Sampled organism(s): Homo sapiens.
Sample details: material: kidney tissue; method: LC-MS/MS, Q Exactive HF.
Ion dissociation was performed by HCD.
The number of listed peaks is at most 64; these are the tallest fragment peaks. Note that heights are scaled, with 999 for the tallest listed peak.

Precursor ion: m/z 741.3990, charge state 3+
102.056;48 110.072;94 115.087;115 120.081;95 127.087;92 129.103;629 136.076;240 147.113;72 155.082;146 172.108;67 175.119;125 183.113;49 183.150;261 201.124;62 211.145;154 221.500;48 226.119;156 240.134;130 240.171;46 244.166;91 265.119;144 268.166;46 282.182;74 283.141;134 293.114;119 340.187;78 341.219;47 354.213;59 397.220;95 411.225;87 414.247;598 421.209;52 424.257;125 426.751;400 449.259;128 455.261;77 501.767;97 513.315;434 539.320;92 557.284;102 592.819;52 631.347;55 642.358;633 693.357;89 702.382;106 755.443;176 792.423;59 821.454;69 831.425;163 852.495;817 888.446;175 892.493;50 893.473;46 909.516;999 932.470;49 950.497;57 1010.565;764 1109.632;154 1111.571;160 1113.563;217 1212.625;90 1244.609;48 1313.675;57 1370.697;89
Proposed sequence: YEKPLAEGPQVTGPIEVPAAR
Posterior probability: 99%
Modifications: none
Calculated mass: 2221.1743 Da
Error: +0.4 ppm
Bond coverage: 15 of 20
Organism: Homo sapiens
Matched peaks:
102.056,imm. E
127.087,internal GP-CO
136.076,imm. Y
155.082,internal GP
175.119,y1
183.113,internal VT-H2O
183.150,internal PL-CO
201.124,internal VT
211.145,internal PL
226.119,internal PQ
240.134,internal PAA
265.119,a2
268.166,internal GPI
282.182,internal PLA
283.141,internal GPQ
293.114,b2
340.187,internal PIE
397.220,y4-NH3
411.225,internal PLAE
414.247,y4
421.209,b3
426.751,y8++
455.261,y9++
513.315,y5
557.284,b10++
631.347,b5
642.358,y6
702.382,b6
755.443,y7
831.425,b7
852.495,y8
888.446,b8
892.493,y9-NH3
909.516,y9
1010.565,y10
1109.632,y11
1113.563,b10
1212.625,b11
1313.675,b12
1370.697,b13